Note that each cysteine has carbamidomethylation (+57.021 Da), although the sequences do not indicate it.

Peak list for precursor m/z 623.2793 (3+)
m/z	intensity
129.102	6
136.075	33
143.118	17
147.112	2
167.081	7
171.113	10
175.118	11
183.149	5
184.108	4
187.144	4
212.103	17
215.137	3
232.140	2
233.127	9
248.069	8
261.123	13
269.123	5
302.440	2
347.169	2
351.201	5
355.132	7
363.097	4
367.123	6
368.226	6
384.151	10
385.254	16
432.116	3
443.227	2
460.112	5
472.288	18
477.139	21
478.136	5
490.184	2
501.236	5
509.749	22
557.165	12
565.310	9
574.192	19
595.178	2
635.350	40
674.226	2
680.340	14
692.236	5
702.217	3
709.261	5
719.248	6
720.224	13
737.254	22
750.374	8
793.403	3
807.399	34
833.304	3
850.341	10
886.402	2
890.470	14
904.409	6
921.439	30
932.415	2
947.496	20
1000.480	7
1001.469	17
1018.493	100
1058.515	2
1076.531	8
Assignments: 175.118 = y1 +R; 385.254 = y3 +PL; 472.288 = y4 +S; 635.350 = y5 +Y; 750.374 = y6 +D; 807.399 = y7 +G; 921.439 = y8 +N; 1018.493 = y9 +P; 509.749 = y9^2; 248.069 = b2 +SC; 363.097 = b3 +D; 477.139 = b4 +N; 574.192 = b5 +P; 737.254 = b6 +Y; 850.341 = b7 +I; 368.226 = y3-NH3; 904.409 = y8-NH3; 1000.480 = y9-H2O; 1001.469 = y9-NH3; 501.236 = y9-NH3^2; 460.112 = b4-NH3; 557.165 = b5-NH3; 719.248 = b6-H2O; 720.224 = b6-NH3; 833.304 = b7-NH3; 709.261 = a6; 184.108 = internal NP-CO; 212.103 = internal NP; 233.127 = internal PY-CO; 261.123 = internal PY; 269.123 = internal PNG; 384.151 = internal PNGD; 136.075 = imm Y
Top candidate: SCDNPYIPNGDYSPLR 0.99
Modifications: only the fixed ones
Formula: C80H118N22O28S
Error: -2.5 ppm
Bond coverage: 13 of 15
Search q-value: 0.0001
Protein: Complement factor H (CFH, P08603)
Species: Homo sapiens
Precursor neutral mass: 1866.816 Da
Order taken from the database: S1-C2, P14-L15

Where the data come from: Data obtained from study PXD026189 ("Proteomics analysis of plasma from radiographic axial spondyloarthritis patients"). Organism of origin: Homo sapiens. Recorded for this sample: material: depleted plasma; time: baseline; treatment: none (pre-treatment); clinical group: axial spondyloarthritis, responder. Enzyme used for proteolysis: trypsin. These spectra were measured on Q Exactive HF.